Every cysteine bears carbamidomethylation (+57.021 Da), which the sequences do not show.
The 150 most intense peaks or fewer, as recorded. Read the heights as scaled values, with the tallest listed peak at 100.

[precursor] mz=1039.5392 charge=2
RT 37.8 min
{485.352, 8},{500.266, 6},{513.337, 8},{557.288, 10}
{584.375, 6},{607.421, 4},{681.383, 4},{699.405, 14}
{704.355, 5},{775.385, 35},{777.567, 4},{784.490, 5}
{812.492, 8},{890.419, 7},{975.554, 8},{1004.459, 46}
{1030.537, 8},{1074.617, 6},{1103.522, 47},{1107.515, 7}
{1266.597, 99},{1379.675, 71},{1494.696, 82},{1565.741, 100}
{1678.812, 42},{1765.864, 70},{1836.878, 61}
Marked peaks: 500.266 y4+; 557.288 y5+ +G; 704.355 y6+ +F; 775.385 y7+ +A; 890.419 y8+ +D; 1004.459 y9+ +N; 1103.522 y10+ +V; 1266.597 y11+ +Y; 1379.675 y12+ +L; 1494.696 y13+ +D; 1565.741 y14+ +A; 1678.812 y15+ +L; 1765.864 y16+ +S; 1836.878 y17+ +A; 513.337 b5+; 584.375 b6+ +A; 699.405 b7+ +D; 812.492 b8+ +L; 975.554 b9+ +Y; 1074.617 b10+ +V; 681.383 b7-H2O+; 784.490 a8+; 1030.537 prec-H2O++
Proposed sequence: KLASLADLYVNDAFGTAH(ox)R 0.70

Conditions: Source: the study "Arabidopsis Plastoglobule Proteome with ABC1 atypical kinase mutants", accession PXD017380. The sample is from Arabidopsis thaliana. Digestion of the proteins employed trypsin. Instrument used: Q Exactive.